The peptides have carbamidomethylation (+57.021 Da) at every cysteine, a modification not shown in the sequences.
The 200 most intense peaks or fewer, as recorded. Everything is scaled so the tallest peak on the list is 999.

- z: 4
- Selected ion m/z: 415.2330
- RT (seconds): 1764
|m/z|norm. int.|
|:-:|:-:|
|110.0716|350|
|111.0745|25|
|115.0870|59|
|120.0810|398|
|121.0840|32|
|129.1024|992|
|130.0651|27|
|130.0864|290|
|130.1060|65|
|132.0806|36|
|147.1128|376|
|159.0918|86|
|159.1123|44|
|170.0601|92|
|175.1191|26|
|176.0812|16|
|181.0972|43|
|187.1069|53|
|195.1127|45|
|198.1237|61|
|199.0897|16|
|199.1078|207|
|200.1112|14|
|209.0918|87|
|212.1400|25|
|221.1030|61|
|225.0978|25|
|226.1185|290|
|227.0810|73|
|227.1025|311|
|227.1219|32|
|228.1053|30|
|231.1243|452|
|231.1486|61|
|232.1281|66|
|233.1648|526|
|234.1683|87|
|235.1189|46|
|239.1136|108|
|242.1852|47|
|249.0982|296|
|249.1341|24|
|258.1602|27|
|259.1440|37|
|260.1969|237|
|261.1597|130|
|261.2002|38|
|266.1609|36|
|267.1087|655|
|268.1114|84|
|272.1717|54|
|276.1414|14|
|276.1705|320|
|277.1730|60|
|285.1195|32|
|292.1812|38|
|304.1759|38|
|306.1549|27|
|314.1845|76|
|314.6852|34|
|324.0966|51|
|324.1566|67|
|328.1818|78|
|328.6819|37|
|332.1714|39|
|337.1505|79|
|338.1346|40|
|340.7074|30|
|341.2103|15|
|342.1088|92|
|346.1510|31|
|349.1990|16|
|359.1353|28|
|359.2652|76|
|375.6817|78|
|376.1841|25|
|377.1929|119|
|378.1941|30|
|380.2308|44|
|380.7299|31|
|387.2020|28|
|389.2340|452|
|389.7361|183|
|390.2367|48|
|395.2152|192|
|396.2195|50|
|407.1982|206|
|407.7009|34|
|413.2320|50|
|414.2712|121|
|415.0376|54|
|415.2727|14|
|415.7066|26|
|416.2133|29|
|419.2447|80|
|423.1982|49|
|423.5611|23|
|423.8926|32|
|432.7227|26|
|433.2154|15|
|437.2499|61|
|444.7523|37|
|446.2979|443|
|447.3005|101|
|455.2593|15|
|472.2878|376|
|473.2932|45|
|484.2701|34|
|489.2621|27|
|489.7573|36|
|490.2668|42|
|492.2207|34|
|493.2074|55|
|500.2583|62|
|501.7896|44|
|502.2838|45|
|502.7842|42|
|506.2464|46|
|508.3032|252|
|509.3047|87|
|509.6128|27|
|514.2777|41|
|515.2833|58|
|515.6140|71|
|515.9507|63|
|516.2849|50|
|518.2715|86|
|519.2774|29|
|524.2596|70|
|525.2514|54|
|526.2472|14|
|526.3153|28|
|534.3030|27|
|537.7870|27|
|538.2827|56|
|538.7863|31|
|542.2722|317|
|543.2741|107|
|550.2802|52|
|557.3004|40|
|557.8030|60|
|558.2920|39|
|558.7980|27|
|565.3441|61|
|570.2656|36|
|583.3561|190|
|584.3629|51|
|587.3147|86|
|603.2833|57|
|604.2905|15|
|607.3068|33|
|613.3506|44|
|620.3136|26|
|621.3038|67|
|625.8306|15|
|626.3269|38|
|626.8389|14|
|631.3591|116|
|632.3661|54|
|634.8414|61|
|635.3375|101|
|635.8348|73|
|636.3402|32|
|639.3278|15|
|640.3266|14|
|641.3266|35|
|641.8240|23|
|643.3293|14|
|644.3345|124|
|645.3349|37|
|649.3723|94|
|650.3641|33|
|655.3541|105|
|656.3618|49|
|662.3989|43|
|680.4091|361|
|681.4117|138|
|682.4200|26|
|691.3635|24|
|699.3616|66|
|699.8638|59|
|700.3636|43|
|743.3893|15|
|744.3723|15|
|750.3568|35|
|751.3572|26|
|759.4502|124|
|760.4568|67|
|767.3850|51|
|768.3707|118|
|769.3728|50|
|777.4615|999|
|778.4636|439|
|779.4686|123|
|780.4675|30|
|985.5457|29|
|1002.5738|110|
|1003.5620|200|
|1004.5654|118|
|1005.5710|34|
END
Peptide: IFKHEPQ[Deamidated]PPHSVLK
Assignment confidence: fairly high
Mods: deamidation on Q7 | Precursor error: +2.5 ppm | Matched intensity: 69% | Backbone bonds with an ion: 12 of 13 | From protein: NCK-interacting protein with SH3 domain (NCKIPSD, Q9NZQ3) | Protein positions: 603-616 | Organism: Homo sapiens
What each peak is: 777.4615 y7, 129.1024 y1-H2O, 267.1087 int. HE, 233.1648 a2, 389.2340 y7++, 446.2979 y4, 778.4636 y7 13C, 120.0810 immonium F, 147.1128 y1, 680.4091 y6, 110.0716 immonium H, 276.1705 int. FK, 542.2722 int. FKHE, 227.1025 int. EP, 249.0982 int. HE-H2O, 130.0864 y1-NH3, 508.3032 b4-H2O, 260.1969 y2, 199.1078 int. EP-CO, 1003.5620 y9, 583.3561 y5, 389.7361 y7++ 13C, 681.4117 y6 13C, 261.1597 b2, 759.4502 y7-H2O, 779.4686 y7 13C2, 1004.5654 y9 13C, 631.3591 int. PPHSVL, 239.1136 int. HE-CO, 543.2741 int. FKHE 13C, 655.3541 b5, 447.3005 y4 13C, 635.3375 y11++, 509.3047 b4-H2O 13C, 234.1683 a2 13C, 209.0918 int. EP-H2O, 518.2715 int. PPHSV, 268.1114 int. HE 13C, 328.1818 b5++, 359.2652 y3, 635.8348 y11++ 13C, 515.6140 y13+++, 760.4568 y7-H2O 13C, 324.1566 int. PQ[Deamidated]P, 130.1060 y1-H2O 13C, 515.9507 y13+++ 13C, 437.2499 int. HSVL, 565.3441 y5-H2O, 277.1730 int. FK 13C, 557.8030 y10-H2O++, 538.2827 b9++, 493.2074 int. HEPQ[Deamidated], 632.3661 int. PPHSVL 13C, 187.1069 int. SV, 584.3629 y5 13C, 413.2320 int. FKH, 516.2849 y13+++ 13C2, 656.3618 b5 13C, 390.2367 y7++ 13C2, 242.1852 y2-H2O, 235.1189 int. PH, 502.2838 y9++, 195.1127 int. PP, 159.1123 int. SV-CO, 380.2308 y7-H2O++, 662.3989 y6-H2O, 502.7842 y9++ 13C, 332.1714 int. PPH, 558.2920 y10-NH3++, 292.1812 y5++, 261.2002 y2 13C, 626.3269 y11-H2O++, 328.6819 b5++ 13C, 444.7523 y8-H2O++, 266.1609 int. KH, 489.7573 b8++, 641.3266 b11-H2O++, 1005.5710 y9 13C2, 636.3402 y11++ 13C2, 423.8926 y11+++, 121.0840 immonium F 13C, 380.7299 y7-H2O++ 13C, 538.7863 b9++ 13C, 228.1053 int. EP 13C, 780.4675 y7 13C3, 340.7074 y6++, 519.2774 int. PPHSV 13C, 985.5457 y9-H2O, 526.3153 b4, 534.3030 int. PHSVL, 558.7980 y10-NH3++ 13C, 682.4200 y6 13C2, 111.0745 immonium H 13C, 225.0978 int. HS, 641.8240 b11-H2O++ 13C, 341.2103 y6++ 13C, 200.1112 int. EP-CO 13C

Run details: The analysed material came from Homo sapiens. Digested with trypsin. Method used for fragmentation: HCD.